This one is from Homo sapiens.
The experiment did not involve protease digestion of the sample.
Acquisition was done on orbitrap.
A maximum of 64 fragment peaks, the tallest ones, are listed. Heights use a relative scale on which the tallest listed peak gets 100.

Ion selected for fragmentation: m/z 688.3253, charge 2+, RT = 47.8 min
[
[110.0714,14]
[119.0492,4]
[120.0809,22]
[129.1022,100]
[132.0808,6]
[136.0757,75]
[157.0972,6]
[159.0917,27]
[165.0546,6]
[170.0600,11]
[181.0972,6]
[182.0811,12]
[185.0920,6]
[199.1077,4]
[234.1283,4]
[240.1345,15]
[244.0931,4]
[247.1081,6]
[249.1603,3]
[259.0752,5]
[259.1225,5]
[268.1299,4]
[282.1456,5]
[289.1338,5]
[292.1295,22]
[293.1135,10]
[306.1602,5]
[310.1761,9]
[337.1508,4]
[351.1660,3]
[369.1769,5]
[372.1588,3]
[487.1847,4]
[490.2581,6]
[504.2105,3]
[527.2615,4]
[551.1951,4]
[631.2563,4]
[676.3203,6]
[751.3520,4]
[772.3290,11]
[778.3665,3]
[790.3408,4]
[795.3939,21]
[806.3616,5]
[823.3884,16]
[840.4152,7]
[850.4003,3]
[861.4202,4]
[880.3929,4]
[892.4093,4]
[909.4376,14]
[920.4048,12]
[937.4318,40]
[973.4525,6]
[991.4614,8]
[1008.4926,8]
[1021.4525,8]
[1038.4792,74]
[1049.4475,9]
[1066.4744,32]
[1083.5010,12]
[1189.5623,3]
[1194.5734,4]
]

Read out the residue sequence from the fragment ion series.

For precursor m/z 688.3253 and charge 2+: neutral mass 1374.636 Da.

y ions: C-terminus first, starting mass water plus a proton (19.018):
y1 182.0811: +163.0633 = Y
y2 310.1761: +128.0950 = K
y 1189.5623: +879.3862 = a gap, left open
What is left from the last y ion to MH+: 186.08 = W

The b ions, taken from the N-terminus, build up from a proton (1.007):
b 490.2581: +489.2508 = a gap, left open
b 676.3203: +186.0622 = tentatively W, or A + D, or E + G, order unknown
b 823.3884: +147.0681 = F
b 937.4318: +114.0434 = N
b 1066.4744: +129.0426 = E
b 1194.5734: +128.0990 = K
MH+ - H2O - last b ion: 163.06 = Y

Between the cleavages of b 490.2581 and y 1189.5623, by the precursor mass: 303.17 = tentatively F + R, order unknown

What the steps support is W[gap 303.17][gap 186.0622]FNEKY; they leave the rest open.

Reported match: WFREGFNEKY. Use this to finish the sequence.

303.17 Da is FR, whose residues add up to 303.170.
186.0622 Da is EG, whose residues add up to 186.064.
Total: 1374.636 Da calculated, 1374.636 Da from the precursor.

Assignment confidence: 99%
Peak annotations:
y1 +Y	182.0811
y2 +K	310.1761
y9	1189.5623
b3 +WFR	490.2581
b5 +EG	676.3203
b6 +F	823.3884
b7 +N	937.4318
b8 +E	1066.4744
b9 +K	1194.5734
b6-NH3	806.3616
b7-NH3	920.4048
b8-NH3	1049.4475
a2	306.1602
a6	795.3939
a7	909.4376
a8	1038.4792
imm F	120.0809
imm Y	136.0757
imm W	159.0917